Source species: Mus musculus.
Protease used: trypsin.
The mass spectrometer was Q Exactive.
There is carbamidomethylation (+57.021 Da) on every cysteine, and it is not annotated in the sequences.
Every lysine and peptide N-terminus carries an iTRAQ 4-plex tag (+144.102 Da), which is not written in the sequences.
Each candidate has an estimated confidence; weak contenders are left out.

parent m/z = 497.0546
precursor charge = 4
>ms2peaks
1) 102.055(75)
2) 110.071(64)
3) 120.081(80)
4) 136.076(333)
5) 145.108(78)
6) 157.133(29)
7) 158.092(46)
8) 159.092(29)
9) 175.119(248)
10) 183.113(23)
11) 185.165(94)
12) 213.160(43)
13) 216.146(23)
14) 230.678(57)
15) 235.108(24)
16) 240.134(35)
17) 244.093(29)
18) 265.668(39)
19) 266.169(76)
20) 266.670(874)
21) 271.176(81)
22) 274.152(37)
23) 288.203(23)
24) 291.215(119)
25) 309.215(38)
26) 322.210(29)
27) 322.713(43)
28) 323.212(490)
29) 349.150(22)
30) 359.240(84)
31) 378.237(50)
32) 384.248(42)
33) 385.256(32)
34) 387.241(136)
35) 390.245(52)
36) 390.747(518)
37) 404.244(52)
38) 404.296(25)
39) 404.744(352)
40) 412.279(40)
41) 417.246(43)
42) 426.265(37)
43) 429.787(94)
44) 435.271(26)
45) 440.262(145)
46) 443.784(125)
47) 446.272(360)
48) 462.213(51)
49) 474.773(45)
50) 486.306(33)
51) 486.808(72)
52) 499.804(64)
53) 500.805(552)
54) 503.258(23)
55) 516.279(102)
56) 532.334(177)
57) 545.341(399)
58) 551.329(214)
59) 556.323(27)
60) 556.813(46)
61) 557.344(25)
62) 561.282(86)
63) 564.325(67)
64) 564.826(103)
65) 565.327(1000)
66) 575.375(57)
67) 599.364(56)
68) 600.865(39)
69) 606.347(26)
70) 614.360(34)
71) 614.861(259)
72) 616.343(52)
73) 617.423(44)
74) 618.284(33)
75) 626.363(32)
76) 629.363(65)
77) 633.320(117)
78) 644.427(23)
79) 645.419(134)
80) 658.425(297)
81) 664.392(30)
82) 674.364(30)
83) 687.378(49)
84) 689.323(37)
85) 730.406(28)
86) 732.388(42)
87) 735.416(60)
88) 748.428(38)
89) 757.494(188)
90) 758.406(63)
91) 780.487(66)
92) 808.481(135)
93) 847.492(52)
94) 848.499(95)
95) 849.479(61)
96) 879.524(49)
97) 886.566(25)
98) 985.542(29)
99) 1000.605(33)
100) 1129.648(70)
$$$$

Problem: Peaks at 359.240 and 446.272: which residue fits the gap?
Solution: The gap is 87.032, which matches serine (S), residue mass 87.032.

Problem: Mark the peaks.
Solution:
* 175.119 = y1 +R
* 288.203 = y2 +I
* 359.240 = y3 +A
* 446.272 = y4 +S
* 545.341 = y5 +V
* 658.425 = y6 +I
* 757.494 = y7 +V
* 216.146 = b1 +A
* 575.375 = b3 +SK
* 387.241 = b5++ +PT
* 886.566 = b6 +L
* 443.784 = b6++
* 1000.605 = b7 +N
* 500.805 = b7++
* 1129.648 = b8 +E
* 565.327 = b8++
* 614.861 = b9++ +V
* 664.392 = b10++ +V
* 158.092 = y1-NH3
* 271.176 = y2-NH3
* 378.237 = b5-H2O++
* 435.271 = b6-NH3++
* 556.323 = b8-H2O++
* 556.813 = b8-NH3++
* 606.347 = b9-NH3++
* 102.055 = imm E
* 145.108 = whole tag

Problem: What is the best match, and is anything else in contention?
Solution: ASKPTLNEVVIVSAIR (near certain)

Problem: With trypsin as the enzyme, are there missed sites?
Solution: No site was missed.

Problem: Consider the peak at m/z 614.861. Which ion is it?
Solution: The ion b9++ gives the peak at m/z 614.861; it corresponds to the first 9 residues (ASKPTLNEV), charge 2+.